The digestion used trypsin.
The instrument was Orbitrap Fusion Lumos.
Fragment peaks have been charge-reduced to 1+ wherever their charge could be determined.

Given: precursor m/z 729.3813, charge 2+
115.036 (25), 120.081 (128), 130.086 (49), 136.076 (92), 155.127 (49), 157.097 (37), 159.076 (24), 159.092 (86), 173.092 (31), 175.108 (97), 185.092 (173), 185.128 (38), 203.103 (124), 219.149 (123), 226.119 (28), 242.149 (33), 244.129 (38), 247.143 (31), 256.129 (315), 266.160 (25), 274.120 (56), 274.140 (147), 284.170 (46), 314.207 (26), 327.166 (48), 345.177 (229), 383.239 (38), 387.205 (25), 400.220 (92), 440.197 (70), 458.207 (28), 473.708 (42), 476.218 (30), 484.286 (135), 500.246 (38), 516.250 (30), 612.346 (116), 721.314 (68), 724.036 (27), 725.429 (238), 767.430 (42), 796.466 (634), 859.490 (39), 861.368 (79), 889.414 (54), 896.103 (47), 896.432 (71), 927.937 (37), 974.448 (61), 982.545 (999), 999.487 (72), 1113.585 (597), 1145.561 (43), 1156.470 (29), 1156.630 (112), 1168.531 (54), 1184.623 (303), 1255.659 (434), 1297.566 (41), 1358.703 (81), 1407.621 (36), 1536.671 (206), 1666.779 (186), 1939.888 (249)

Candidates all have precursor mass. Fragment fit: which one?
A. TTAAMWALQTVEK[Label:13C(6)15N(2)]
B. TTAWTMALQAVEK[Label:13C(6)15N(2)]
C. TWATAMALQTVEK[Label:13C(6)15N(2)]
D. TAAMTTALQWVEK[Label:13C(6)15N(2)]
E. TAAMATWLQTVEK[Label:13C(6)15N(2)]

Answer: A

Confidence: confident
Peak assignments:
mz,ion
155.127,y1
159.092,imm W
173.092,int TA
175.108,a2
185.092,b2-H2O
185.128,int AL
203.103,b2
226.119,int TAA-H2O
242.149,int LQ
244.129,int TAA
256.129,b3-H2O
266.160,y2-H2O
274.120,int AAM
274.140,b3
284.170,y2
327.166,b4-H2O
345.177,b4
383.239,y3
458.207,b5-H2O
476.218,b5
484.286,y4
612.346,y5
725.429,y6
796.466,y7
982.545,y8
1113.585,y9
1184.623,y10
1255.659,y11